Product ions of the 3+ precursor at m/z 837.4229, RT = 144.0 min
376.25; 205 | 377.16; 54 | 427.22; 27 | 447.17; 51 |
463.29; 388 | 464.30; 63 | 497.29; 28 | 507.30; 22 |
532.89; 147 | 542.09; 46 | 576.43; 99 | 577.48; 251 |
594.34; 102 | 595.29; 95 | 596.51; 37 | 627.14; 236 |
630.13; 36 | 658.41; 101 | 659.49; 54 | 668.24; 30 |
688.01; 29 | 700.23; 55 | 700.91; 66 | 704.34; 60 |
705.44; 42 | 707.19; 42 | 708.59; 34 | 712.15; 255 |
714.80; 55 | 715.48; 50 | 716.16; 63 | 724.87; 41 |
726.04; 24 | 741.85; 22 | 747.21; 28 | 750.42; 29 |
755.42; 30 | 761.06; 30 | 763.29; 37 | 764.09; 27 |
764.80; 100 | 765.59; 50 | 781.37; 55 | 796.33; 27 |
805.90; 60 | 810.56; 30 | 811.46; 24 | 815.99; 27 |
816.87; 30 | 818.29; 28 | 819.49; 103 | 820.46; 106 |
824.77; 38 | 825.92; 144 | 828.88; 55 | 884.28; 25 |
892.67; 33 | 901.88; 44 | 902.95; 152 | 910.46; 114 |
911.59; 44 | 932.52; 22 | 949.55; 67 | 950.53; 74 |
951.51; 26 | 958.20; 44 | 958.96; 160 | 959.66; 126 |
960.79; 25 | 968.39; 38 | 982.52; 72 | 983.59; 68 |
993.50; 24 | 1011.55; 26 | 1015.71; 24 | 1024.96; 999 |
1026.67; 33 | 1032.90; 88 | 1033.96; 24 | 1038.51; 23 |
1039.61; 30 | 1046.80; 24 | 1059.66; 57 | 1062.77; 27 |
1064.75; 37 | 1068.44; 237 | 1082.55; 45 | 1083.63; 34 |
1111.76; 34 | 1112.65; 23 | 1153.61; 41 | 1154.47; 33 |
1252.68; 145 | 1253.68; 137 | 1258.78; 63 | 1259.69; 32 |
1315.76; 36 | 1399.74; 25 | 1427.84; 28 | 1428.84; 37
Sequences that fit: {"(tmt)-M(ox)DAEAFTAAVFEYDQISK(tmt)": "almost certain"}
Modified residues: a TMT 6/10/11-plex tag on the N-terminus, oxidation on M1 and a TMT 6/10/11-plex tag on K18
Elemental formula: C107[13C]8H174N22[15N]2O36S
Mass error: +0.7 ppm
Backbone bonds with an ion: 12 of 17
Source protein: Alpha-soluble NSF attachment protein (PAPYR_4886, A0ABQ8UKZ0)
Protein positions: 243-260
Protein's organism: Paratrimastix pyriformis
Order taken from the database: M1-A5, D14-Q15
Fragment annotation: y1 = 376.25, y2 = 463.29, y3 = 576.43, y5 = 819.49, y6 = 982.52, y10 = 1428.84, y11²⁺ = 750.42, b5 = 763.29, b6 = 910.46, b7 = 1011.55, b8 = 1082.55, b9 = 1153.61, b9²⁺ = 577.48, b10 = 1252.68, b10²⁺ = 627.14, b11 = 1399.74, b12²⁺ = 764.80, b16²⁺ = 1024.96, b17²⁺ = 1068.44, b7-H2O = 993.50, b15-H2O²⁺ = 958.96, b6 isotope = 911.59, b8 isotope = 1083.63, b9 isotope = 1154.47, b10 isotope = 1253.68

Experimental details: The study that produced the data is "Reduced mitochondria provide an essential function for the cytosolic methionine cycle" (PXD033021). The sample material stems from Paratrimastix pyriformis. Experimental condition: material: cells; tmt channels: differential centrifugation subcellular fractions (LOPIT). The protease used was trypsin. MS/MS on Orbitrap Fusion, fragmentation by CID. MS2 resolution: low (0.5 m/z tolerance).